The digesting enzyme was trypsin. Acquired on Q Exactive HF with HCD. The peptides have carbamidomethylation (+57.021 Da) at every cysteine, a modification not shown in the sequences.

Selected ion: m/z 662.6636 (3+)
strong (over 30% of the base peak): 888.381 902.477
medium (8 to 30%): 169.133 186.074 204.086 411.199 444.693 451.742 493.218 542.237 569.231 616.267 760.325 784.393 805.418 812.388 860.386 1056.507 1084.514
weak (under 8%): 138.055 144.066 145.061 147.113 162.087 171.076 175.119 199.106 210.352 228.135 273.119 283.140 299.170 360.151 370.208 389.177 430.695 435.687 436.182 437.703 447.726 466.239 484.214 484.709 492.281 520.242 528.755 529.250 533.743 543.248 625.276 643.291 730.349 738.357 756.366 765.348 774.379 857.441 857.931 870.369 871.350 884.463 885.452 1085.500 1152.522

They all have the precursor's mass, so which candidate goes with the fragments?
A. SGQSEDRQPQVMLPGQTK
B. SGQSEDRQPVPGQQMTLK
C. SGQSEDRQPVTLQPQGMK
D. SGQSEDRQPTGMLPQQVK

B; SGQSEDRQPVPGQQMTLK.

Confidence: high, 98%
Annotation: 147.113 = y1, 492.281 = y4, 805.418 = y7, 902.477 = y8, 451.742 = y8 2+, 857.441 = y15 2+, 145.061 = b2, 273.119 = b3, 360.151 = b4, 760.325 = b7, 888.381 = b8, 444.693 = b8 2+, 493.218 = b9 2+, 1084.514 = b10, 884.463 = y8-H2O, 885.452 = y8-NH3, 870.369 = b8-H2O, 871.350 = b8-NH3, 435.687 = b8-H2O 2+, 436.182 = b8-NH3 2+, 484.214 = b9-H2O 2+, 484.709 = b9-NH3 2+, 533.743 = b10-H2O 2+, 860.386 = a8, 1056.507 = a10, 283.140 = PGQ internal, 411.199 = PGQQ internal, 542.237 = PGQQM internal, 643.291 = PGQQMT internal